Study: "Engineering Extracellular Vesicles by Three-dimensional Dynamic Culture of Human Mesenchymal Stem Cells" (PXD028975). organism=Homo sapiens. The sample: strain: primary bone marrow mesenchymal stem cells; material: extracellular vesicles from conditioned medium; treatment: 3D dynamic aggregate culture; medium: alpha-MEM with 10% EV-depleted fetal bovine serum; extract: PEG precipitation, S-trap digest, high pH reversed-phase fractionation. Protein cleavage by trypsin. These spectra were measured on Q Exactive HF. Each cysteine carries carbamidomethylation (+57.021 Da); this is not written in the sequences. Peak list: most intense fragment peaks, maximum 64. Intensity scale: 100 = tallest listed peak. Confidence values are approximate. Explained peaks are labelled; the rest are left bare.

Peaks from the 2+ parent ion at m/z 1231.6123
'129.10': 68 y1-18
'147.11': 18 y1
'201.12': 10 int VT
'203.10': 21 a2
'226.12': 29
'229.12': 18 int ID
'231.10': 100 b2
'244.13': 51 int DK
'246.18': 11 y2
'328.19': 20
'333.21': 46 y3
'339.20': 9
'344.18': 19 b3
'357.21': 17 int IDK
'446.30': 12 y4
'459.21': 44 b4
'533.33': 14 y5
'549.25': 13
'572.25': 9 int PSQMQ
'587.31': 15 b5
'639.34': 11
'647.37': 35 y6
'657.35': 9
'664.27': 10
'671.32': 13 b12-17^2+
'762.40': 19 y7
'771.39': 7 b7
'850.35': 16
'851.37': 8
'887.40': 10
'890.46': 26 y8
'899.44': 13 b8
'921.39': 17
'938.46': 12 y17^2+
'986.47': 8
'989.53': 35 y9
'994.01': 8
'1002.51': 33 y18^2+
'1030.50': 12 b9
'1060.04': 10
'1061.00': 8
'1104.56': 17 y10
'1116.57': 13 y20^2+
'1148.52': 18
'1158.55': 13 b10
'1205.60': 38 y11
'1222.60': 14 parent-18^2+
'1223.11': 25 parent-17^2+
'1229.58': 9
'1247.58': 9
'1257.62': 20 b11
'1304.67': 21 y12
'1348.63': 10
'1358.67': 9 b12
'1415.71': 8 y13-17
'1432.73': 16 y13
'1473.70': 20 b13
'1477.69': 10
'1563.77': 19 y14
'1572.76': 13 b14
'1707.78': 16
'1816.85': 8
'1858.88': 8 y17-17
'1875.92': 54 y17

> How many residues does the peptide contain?
22 amino acid residues.

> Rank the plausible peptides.
- TEIDKPSQMQVTDVQDNSISVK: high

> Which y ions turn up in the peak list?
y1, y2, y3, y4, y5, y6, y7, y8, y9, y10, y11, y12, y13, y14, y17, y18 and y20.

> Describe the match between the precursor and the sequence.
Taking 1231.6076 as the calculated m/z, the error equals +3.8 ppm.